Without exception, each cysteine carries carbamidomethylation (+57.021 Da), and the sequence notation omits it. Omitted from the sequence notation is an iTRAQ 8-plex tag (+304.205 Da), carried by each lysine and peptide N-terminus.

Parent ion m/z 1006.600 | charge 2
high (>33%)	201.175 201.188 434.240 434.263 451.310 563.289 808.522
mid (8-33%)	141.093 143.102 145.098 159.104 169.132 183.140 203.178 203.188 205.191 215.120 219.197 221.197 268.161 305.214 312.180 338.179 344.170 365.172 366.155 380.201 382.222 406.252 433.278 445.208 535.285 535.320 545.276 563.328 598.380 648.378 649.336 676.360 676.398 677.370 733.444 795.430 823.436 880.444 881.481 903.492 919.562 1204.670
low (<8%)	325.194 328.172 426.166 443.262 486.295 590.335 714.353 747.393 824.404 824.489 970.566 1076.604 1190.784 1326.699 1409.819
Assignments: y1 +K = 451.31, y2 +F = 598.38, y4 +PL = 808.52, b1 +E = 434.26, b2 +E = 563.29, b4 +IF = 823.44, b7 +GPV = 1076.60, b8 +Q = 1204.67, y5-17 = 919.56, b2-18 = 545.28, a1 = 406.25, a3 = 648.38, int PVQPL = 535.32
Assignment: EEIFGPVQPLFK, high
Modifications: only the fixed ones
Monoisotopic mass: 2011.1604 Da
Intensity explained: 34%
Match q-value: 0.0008
Source protein: Aldehyde dehydrogenase X, mitochondrial (Aldh1b1, Q66HF8)
Protein positions: 417-428
Protein's organism: Rattus norvegicus
Precursor neutral mass: 2011.185 Da
Residues whose order the peaks leave open: I3-F4, G5-V7, P9-L10

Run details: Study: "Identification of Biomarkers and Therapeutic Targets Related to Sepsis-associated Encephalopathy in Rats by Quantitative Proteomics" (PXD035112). Derived from Rattus norvegicus. Experimental condition: strain: Sprague-Dawley; material: whole brain tissue; time: 24 h after surgery; mixed groups: cecal ligation and puncture sepsis and sham surgery. The protein sample was treated with trypsin for digestion. The peptides were measured on TripleTOF 5600.